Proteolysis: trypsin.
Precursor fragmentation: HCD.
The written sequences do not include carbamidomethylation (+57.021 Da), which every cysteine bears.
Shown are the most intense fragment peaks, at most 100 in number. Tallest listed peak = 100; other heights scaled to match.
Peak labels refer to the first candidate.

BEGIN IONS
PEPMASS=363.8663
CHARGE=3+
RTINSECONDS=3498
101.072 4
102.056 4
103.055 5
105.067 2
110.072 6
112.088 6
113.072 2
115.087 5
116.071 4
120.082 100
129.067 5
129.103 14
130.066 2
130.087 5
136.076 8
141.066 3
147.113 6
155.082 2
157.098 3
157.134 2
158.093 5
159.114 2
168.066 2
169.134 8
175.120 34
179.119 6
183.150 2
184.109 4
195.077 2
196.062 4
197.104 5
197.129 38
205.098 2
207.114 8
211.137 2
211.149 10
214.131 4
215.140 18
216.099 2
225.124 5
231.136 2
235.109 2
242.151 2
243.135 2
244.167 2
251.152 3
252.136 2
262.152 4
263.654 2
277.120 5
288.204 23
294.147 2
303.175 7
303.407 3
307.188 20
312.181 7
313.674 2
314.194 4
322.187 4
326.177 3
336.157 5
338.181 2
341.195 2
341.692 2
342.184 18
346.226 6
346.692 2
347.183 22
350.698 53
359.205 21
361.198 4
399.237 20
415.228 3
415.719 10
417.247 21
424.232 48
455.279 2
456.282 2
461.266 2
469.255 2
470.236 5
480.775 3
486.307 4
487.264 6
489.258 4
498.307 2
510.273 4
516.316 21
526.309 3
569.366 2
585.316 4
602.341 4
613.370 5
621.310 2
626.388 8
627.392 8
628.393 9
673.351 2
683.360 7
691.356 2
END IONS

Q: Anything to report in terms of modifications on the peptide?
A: Nope.

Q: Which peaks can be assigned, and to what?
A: y1 at 175.12 | y2 at 262.15 | y3 at 359.21 | y4 at 487.26 | y5++ at 322.19 | y6++ at 350.70 | y7++ at 424.23 | y8++ at 480.78 | b2 at 243.14 | y1-NH3 at 158.09 | y3-H2O at 341.20 | y4-H2O at 469.26 | y4-NH3 at 470.24 | y5-NH3++ at 313.67 | y6-NH3 at 683.36 | y6-H2O++ at 341.69 | y6-NH3++ at 342.18 | y7-H2O++ at 415.23 | y7-NH3++ at 415.72 | b2-H2O at 225.12 | b5-H2O at 585.32 | a1 at 102.06 | a2 at 215.14 | FG internal at 205.10 | GR internal at 214.13 | FGR internal at 361.20 | FGRQ internal at 489.26 | imm. Q at 101.07 | imm. R-NH3 at 112.09 | imm. F at 120.08

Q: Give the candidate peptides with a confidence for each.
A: ELFGRQPSR (99%)

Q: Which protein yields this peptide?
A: Heat shock 70 kDa protein cognate 5 (Hsc70-5, P29845), residues 401 to 409.

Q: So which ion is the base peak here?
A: The signal at m/z 120.082 is annotated imm. F: the immonium ion of phenylalanine.

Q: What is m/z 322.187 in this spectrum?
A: Peak at m/z 322.187, assigned y5++: the last 5 residues (RQPSR), charge 2+.